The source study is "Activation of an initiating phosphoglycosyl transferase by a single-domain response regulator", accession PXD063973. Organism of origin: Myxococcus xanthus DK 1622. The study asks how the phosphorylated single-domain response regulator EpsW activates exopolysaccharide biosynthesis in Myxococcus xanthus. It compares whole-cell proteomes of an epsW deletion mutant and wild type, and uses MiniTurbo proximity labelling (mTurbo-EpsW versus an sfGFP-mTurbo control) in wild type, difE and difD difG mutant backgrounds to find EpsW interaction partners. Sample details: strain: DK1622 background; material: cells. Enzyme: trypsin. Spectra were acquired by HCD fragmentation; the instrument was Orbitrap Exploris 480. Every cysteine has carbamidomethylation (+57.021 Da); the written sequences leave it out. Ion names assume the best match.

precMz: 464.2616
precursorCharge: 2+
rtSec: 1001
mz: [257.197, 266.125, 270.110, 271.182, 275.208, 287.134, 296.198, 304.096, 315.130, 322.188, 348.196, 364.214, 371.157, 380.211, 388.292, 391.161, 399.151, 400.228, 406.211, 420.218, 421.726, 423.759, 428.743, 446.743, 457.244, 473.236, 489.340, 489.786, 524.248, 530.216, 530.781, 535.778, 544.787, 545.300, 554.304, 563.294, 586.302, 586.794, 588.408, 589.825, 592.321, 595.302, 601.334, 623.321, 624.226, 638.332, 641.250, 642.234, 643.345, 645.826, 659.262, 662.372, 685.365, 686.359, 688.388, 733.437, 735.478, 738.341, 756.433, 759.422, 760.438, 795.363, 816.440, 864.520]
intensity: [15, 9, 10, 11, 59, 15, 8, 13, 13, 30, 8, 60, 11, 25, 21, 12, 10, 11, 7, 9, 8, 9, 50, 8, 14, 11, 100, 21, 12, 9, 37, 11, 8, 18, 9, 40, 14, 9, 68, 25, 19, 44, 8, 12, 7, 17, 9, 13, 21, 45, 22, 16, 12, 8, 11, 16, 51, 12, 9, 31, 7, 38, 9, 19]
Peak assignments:
688.388  y6
759.422  y7
380.211  y7^2
428.743  y8^2
Ranked matches:
1. APADIIAEK	90%
PTMs: none
Elemental formula: C41H70N10O14
Calculated monoisotopic mass: 926.5073 Da
Explained intensity: 9%
Bonds covered: 3 of 8
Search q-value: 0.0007
Organism: Myxococcus xanthus
Neutral mass: 926.509 Da
Apparently also in the isolation window: TNAENEFVTIKK, 3+, precursor 465.25. Ions: y2 275.208, b3 287.134, y3 388.292, y4 489.340, b5 530.216, y5 588.408, b6 659.262, y6 735.478, y7 864.520